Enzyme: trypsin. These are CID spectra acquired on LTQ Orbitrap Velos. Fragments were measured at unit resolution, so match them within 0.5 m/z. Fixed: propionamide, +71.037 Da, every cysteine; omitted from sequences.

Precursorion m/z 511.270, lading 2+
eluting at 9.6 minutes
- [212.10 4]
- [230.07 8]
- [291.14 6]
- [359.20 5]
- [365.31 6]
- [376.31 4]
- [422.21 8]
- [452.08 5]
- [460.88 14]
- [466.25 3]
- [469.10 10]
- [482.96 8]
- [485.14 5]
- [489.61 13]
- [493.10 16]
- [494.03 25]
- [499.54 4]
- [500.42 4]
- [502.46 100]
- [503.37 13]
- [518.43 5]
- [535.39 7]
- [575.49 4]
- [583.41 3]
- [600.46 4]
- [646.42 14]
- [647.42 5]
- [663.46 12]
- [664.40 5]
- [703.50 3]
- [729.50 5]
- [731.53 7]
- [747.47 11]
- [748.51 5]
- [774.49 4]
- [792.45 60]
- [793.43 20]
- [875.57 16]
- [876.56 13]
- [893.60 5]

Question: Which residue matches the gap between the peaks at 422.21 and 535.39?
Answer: It works out to 113.18, which fits leucine or isoleucine (L/I) (residue mass 113.08).

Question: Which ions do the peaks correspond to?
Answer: 291.14 -> y3 +SGK, 422.21 -> y4 +M, 535.39 -> y5 +I, 663.46 -> y6 +Q, 792.45 -> y7 +E, 460.88 -> y8 2+ +K, 230.07 -> b2 +TK, 359.20 -> b3 +E, 600.46 -> b5 +QI, 731.53 -> b6 +M, 875.57 -> b8 +SG, 518.43 -> y5-NH3, 646.42 -> y6-NH3, 774.49 -> y7-H2O, 212.10 -> b2-H2O, 469.10 -> b4-H2O, 583.41 -> b5-NH3, 703.50 -> a6, 502.46 -> precursor-H2O 2+, 647.42 -> y6-NH3 isotope, 664.40 -> y6 isotope, 793.43 -> y7 isotope

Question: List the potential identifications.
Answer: TKEQIMSGK
Conf.: 99%

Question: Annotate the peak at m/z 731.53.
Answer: m/z 731.53 represents b6, namely the first 6 residues (TKEQIM), charge 1+.

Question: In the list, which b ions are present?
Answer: b2, b3, b5, b6 and b8.

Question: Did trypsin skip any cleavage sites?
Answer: 1 found, after K2.